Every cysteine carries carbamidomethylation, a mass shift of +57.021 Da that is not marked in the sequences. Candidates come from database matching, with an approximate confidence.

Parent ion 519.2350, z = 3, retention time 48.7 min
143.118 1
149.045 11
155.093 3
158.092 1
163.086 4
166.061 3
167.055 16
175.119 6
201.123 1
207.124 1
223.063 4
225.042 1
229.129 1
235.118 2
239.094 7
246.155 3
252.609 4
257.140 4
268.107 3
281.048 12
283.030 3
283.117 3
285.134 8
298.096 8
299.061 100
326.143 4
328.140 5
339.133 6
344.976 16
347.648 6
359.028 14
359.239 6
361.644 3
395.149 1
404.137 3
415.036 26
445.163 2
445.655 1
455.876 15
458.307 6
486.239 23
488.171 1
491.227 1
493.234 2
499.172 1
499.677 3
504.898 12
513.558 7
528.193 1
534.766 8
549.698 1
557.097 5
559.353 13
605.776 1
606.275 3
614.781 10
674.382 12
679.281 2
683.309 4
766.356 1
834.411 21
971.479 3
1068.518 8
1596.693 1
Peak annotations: 175.119 (y1 +R) | 246.155 (y2 +A) | 359.239 (y3 +I) | 458.307 (y4 +V) | 559.353 (y5 +T) | 674.382 (y6 +D) | 834.411 (y7 +C) | 971.479 (y8 +H) | 486.239 (y8(2+)) | 1068.518 (y9 +P) | 534.766 (y9(2+)) | 614.781 (y10(2+) +C) | 683.309 (y11(2+) +H) | 455.876 (y11(3+)) | 328.140 (b2 +(carb)-FH) | 488.171 (b3 +C) | 361.644 (b5(2+) +PH) | 499.172 (b7(2+) +CD) | 549.698 (b8(2+) +T) | 158.092 (y1-NH3) | 229.129 (y2-NH3) | 605.776 (y10-H2O(2+)) | 163.086 (a1) | 513.558 (precursor-NH3(3+)) | 395.149 (internal HCP)
Rank 1: (carb)-FHCPHCDTVIAR - 99%
Mods: carbamylation on the N-terminus; Chemical formula: C65H98N22O19S2; Precursor error: +0.8 ppm; Bonds covered: 11 of 11; Order taken from the database: none

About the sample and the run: Species sampled: Homo sapiens. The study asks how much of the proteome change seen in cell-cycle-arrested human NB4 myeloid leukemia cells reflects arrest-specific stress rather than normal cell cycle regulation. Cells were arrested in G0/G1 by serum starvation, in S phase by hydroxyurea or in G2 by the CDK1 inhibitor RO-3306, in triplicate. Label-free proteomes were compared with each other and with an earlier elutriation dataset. Experimental condition: strain: NB4; material: cells; medium: RPMI-1640; method: label-free nanoLC-MS/MS, Q Exactive, Top10 HCD. The digest was prepared with trypsin. How were the ions fragmented? By HCD.